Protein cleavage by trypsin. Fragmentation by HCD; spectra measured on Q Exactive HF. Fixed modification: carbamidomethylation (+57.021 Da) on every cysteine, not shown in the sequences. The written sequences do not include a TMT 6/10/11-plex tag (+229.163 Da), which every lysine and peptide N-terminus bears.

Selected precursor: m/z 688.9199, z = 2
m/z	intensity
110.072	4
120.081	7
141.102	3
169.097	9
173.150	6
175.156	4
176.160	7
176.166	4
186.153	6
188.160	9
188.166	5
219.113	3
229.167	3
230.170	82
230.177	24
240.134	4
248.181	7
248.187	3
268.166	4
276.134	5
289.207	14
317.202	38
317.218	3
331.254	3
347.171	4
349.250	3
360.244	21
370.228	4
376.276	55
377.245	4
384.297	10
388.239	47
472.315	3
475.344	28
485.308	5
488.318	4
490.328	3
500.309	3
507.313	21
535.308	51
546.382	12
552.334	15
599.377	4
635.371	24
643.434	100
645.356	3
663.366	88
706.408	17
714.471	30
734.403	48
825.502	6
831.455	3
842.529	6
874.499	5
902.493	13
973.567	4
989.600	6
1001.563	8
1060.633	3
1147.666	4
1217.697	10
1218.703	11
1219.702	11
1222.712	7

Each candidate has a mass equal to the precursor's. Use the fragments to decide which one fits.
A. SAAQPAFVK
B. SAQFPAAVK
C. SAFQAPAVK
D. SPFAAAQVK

SAFQAPAVK, option C. b and y ions matched to peaks: 8 for A, 12 for B, 16 for C and 6 for D.

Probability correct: 99%
Fragment assignments:
- y_4, 643.43
- b_4, 663.37
- whole tag, 230.17
- y_1, 376.28
- b_3, 535.31
- b_5, 734.40
- b_2, 388.24
- b_1, 317.20
- y_5, 714.47
- y_2, 475.34
- a_4, 635.37
- a_2, 360.24
- a_3, 507.31
- a_5, 706.41
- a_1, 289.21
- b_7, 902.49
- y_3, 546.38
- int(AP), 169.10
- b_8, 1001.56
- imm(F), 120.08
- y_6, 842.53
- y_6-NH3, 825.50
- y_7, 989.60
- a_7, 874.50
- int(FQ), 276.13
- a_8, 973.57
- int(AFQ), 347.17
- int(APA), 240.13
- b_2-H2O, 370.23
- int(PAV), 268.17
- b_6, 831.46
- y_8, 1060.63
- int(AP-CO), 141.10
- b_4-H2O, 645.36
- int(AF), 219.11